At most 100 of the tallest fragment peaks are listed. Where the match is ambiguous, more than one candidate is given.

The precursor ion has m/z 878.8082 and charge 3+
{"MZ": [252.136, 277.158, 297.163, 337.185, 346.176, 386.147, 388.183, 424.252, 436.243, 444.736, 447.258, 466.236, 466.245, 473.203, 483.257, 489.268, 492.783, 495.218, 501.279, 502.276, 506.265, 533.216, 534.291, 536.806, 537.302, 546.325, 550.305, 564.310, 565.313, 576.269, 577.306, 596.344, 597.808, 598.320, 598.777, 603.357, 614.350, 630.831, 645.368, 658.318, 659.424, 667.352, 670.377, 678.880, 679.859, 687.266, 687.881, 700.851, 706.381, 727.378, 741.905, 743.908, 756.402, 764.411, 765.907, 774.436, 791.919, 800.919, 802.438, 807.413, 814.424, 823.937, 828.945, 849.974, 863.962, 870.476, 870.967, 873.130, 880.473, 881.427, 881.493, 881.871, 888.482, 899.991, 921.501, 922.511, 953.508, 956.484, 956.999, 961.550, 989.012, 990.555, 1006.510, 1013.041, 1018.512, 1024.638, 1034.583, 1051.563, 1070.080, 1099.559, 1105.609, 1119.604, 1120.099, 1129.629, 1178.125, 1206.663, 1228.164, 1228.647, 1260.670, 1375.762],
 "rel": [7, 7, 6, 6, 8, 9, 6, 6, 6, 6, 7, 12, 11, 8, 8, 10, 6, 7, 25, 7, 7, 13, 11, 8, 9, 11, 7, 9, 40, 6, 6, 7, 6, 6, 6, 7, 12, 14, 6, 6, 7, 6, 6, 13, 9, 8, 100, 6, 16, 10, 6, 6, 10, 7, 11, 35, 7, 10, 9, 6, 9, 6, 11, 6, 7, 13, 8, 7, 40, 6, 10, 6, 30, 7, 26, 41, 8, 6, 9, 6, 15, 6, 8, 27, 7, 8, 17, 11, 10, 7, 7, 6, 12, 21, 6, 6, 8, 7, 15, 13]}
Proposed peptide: KYIEPGSILAGMPATALFDIVNVSK
Posterior probability: 99%
Alternatives: none found
Mods: none
Molecular formula: C121H196N28O35S
Calculated mass: 2633.4139 Da
Order not shown by the fragments: K1-E4, P5-I8, P13-A14, D19-I20, N22-K25
Peak identities:
444.736  b8^2
447.258  y4
489.268  int(LFDI)
492.783  b9-NH3^2
501.279  b9^2
534.291  b4
536.806  b10^2
537.302  b10^2 M+1
546.325  y5
565.313  b11^2
630.831  b12^2
678.880  y13-H2O^2
687.881  y13^2
706.381  b14-NH3^2
756.402  b15-H2O^2
774.436  y7
791.919  b16-H2O^2
800.919  b16^2
870.476  b8-H2O
873.130  precursor-NH3^3
888.482  b8
921.501  y8
1034.583  y9
1105.609  y10
1129.629  b11
1206.663  y11
1260.670  b12

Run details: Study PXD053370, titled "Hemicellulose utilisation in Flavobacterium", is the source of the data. The sample under study is from Flavobacterium sp. F52. Experimental condition: strain: DSM2064 (UW101); material: whole cells; medium: minimal A medium with xyloglucan. Digestion of the proteins employed trypsin. The peptides were measured on Orbitrap Fusion.